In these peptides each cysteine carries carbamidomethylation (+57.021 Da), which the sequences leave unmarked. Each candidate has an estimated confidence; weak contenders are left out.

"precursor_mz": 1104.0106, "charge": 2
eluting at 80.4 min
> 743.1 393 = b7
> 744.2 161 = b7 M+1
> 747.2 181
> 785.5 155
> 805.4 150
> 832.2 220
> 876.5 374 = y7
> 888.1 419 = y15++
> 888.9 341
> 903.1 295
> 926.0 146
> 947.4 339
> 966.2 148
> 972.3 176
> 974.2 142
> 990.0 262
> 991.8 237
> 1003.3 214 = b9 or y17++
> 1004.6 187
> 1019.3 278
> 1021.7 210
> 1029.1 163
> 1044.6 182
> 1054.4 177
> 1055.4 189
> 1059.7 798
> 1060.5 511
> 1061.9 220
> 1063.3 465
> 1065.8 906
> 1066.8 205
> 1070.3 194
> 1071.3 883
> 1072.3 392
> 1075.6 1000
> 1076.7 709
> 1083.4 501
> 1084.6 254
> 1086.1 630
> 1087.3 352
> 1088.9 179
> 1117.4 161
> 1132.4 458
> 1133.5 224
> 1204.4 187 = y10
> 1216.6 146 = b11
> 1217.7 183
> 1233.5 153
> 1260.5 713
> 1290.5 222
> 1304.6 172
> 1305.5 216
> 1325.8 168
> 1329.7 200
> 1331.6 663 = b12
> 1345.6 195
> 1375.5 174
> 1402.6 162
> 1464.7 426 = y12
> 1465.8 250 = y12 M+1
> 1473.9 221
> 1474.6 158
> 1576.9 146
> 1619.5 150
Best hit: SDDDPNVFLVNDFEDPLQK
Assignment confidence: strong
Runners-up: n/a
PTMs: none; Molecular formula: C97H143N23O36; Theoretical neutral mass: 2206.0066 Da; Neutral mass: 2206.007 Da; Residues the ladder does not order: S1-D4, P5-V7, F8-L9, V10-N11, F13-K19

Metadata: Protein digestion was performed with trypsin. For these spectra the fragmentation method was CID. Fragment masses are of low resolution, good to about 0.5 m/z.